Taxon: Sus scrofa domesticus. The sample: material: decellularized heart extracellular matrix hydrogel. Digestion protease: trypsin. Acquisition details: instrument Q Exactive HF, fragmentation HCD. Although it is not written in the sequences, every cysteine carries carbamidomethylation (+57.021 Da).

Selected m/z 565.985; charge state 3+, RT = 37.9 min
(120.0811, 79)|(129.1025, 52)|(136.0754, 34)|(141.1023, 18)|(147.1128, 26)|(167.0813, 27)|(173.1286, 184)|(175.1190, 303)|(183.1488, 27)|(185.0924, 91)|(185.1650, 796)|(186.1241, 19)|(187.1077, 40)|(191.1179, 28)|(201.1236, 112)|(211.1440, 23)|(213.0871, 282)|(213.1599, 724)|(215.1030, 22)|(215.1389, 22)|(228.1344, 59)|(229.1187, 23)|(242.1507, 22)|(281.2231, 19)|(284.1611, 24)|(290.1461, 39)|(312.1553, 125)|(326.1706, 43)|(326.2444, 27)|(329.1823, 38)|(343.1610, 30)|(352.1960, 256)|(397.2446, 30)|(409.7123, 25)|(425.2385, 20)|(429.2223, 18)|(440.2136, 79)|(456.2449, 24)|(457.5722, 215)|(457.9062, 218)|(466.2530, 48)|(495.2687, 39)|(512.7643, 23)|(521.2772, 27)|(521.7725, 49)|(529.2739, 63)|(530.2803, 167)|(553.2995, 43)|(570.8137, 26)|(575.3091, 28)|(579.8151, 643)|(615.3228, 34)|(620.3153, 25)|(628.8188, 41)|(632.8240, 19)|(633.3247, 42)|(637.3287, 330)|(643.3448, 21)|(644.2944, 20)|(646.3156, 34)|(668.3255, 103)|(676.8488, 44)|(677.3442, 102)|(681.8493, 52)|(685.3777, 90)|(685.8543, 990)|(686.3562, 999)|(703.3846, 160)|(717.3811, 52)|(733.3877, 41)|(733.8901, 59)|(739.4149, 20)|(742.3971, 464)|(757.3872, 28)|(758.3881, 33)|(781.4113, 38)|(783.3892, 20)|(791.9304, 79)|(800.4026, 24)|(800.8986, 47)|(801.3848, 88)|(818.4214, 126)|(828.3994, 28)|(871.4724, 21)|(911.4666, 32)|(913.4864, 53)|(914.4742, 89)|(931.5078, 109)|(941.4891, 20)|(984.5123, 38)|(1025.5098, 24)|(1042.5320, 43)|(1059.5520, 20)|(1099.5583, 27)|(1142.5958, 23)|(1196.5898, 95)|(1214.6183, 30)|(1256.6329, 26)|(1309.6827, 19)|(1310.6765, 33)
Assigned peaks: 175.1190 is y1, 290.1461 is y2, 703.3846 is y6, 352.1960 is y6^2, 409.7123 is y7^2, 466.2530 is y8^2, 1059.5520 is y9, 530.2803 is y9^2, 579.8151 is y10^2, 637.3287 is y11^2, 685.8543 is y12^2, 457.5722 is y12^3, 742.3971 is y13^2, 495.2687 is y13^3, 791.9304 is y14^2, 213.1599 is b2, 326.2444 is b3, 429.2223 is y3-NH3, 615.3228 is y5-NH3, 685.3777 is y6-H2O, 686.3562 is y6-NH3, 800.4026 is y7-H2O, 801.3848 is y7-NH3, 913.4864 is y8-H2O, 914.4742 is y8-NH3, 1042.5320 is y9-NH3, 521.2772 is y9-H2O^2, 521.7725 is y9-NH3^2, 570.8137 is y10-H2O^2, 1256.6329 is y11-NH3, 628.8188 is y11-NH3^2, 676.8488 is y12-H2O^2, 677.3442 is y12-NH3^2, 733.3877 is y13-H2O^2, 733.8901 is y13-NH3^2, 185.1650 is a2, 183.1488 is int LP-CO, 185.0924 is int PD-CO, 187.1077 is int SV, 201.1236 is int LD-CO, 211.1440 is int LP, 213.0871 is int PD, 215.1030 is int DV, 228.1344 is int VQ, 229.1187 is int LD, 242.1507 is int QL, 312.1553 is int PDV, 326.1706 is int LPD, 343.1610 is int DVQ, 425.2385 is int VLPD, 440.2136 is int PDVQ, 456.2449 is int DVQL, 553.2995 is int PDVQL, 668.3255 is int PDVQLD, 457.9062 is y12^3 isotope
First choice: IVLPDVQLDASVRDR
Confidence: 0.99
PTMs: none | Molecular formula: C73H126N22O24 | Monoisotopic mass: 1694.9315 Da | Intensity explained: 83% | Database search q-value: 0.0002 | Neutral mass: 1694.933 Da | Residues the ladder does not order: A10-R13